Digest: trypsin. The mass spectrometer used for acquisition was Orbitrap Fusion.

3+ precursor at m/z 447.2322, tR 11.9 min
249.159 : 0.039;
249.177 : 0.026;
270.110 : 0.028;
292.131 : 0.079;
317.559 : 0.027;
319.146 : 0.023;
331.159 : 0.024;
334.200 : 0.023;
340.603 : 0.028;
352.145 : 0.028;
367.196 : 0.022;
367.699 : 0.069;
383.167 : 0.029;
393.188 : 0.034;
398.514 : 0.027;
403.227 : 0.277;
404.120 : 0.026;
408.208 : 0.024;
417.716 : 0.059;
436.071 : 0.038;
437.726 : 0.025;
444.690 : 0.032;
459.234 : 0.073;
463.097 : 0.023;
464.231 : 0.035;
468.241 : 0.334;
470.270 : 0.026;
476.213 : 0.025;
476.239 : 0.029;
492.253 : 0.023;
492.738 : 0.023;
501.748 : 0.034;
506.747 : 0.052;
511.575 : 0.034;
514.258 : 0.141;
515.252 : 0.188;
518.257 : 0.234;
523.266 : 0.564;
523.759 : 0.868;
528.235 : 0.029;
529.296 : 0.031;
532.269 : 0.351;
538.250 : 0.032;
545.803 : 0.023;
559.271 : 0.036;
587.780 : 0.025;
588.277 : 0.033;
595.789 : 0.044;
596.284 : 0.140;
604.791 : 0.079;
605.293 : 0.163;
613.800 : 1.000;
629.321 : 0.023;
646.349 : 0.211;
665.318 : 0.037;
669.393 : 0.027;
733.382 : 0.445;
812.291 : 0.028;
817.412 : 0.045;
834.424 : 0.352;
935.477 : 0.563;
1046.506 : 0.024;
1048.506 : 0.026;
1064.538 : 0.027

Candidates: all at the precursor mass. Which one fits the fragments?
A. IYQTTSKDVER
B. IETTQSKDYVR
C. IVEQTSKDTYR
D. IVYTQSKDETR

A, i.e. IYQTTSKDVER. Series b and y, matched ions: 11 for A, 1 for B, 2 for C and 4 for D.

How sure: 0.99
Peaks accounted for: 249.159: a2+; 331.159: int QTT; 367.196: y6++; 403.227: y3+; 417.716: y7++; 459.234: y8-H2O++; 468.241: y8++; 518.257: y4+; 523.266: y9-H2O++; 523.759: y9-NH3++; 532.269: y9++; 604.791: y10-H2O++; 605.293: y10-NH3++; 613.800: y10++; 629.321: y5-NH3+; 646.349: y5+; 733.382: y6+; 817.412: y7-NH3+; 834.424: y7+; 935.477: y8+; 1046.506: y9-NH3+